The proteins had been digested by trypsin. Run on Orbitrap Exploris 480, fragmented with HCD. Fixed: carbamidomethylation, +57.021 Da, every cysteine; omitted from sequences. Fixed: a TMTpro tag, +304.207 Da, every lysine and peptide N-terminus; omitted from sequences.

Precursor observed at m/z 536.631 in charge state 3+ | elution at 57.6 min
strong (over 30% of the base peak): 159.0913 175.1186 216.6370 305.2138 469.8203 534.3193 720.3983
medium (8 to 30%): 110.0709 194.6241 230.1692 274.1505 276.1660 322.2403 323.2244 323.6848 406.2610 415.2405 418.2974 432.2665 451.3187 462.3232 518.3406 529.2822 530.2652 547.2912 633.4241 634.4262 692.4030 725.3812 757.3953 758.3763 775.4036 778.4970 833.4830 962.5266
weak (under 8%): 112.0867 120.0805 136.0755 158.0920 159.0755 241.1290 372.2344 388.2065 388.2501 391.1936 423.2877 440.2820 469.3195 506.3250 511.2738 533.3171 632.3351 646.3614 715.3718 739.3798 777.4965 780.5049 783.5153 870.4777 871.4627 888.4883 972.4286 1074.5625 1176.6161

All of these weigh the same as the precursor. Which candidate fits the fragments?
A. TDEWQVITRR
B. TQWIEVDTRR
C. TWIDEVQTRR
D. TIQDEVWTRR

The answer is B, TQWIEVDTRR.

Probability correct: 99%
Marked peaks: {"imm. R-NH3": 112.0867, "y1-NH3": 158.0920, "imm. W": 159.0913, "y1": 175.1186, "y3++": 216.6370, "y4++": 274.1505, "intact tag": 305.2138, "y5++": 323.6848, "y6++": 388.2065, "b1": 406.2610, "y3-NH3": 415.2405, "y3": 432.2665, "a2": 506.3250, "y4-H2O": 529.2822, "y4-NH3": 530.2652, "b2": 534.3193, "y4": 547.2912, "y5": 646.3614, "a3": 692.4030, "b3": 720.3983, "y6-H2O": 757.3953, "y6-NH3": 758.3763, "y6": 775.4036, "b4": 833.4830, "y7-H2O": 870.4777, "y7-NH3": 871.4627, "y7": 888.4883, "b5": 962.5266, "y8": 1074.5625, "b7": 1176.6161}